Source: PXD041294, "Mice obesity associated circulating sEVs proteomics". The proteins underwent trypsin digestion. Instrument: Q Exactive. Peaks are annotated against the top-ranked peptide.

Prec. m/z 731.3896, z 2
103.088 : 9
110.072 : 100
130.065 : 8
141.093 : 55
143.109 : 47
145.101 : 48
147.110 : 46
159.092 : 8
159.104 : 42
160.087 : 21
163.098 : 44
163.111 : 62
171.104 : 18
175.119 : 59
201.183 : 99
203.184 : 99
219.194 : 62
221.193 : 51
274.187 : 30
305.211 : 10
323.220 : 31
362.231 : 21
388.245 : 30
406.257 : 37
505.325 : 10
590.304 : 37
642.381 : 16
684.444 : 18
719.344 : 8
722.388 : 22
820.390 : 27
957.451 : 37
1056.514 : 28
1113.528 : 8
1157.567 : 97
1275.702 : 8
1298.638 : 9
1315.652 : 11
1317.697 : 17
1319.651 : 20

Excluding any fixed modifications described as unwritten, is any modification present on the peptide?
Yes (an iTRAQ 8-plex tag on the N-terminus).

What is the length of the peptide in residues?
9 residues in total.

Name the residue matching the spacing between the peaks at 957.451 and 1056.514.
The step is 99.063; valine (V) has residue mass 99.068 and matches it.

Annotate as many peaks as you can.
- 175.119: y(1)+
- 590.304: y(4)+
- 719.344: y(5)+
- 820.390: y(6)+
- 957.451: y(7)+
- 1056.514: y(8)+
- 406.257: b(1)+
- 505.325: b(2)+
- 642.381: b(3)+
- 722.388: p-H2O++
- 110.072: imm(H)
- 159.092: imm(W)
- 305.211: whole tag

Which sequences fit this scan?
(itraq8)-TVHTEWTQR [0.99]

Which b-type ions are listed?
b1, b2 and b3.

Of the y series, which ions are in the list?
y1, y4, y5, y6, y7 and y8.

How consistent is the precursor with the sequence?
Error in ppm: -2.2 (calculated m/z 731.3912).

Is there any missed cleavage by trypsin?
Missed cleavages: none.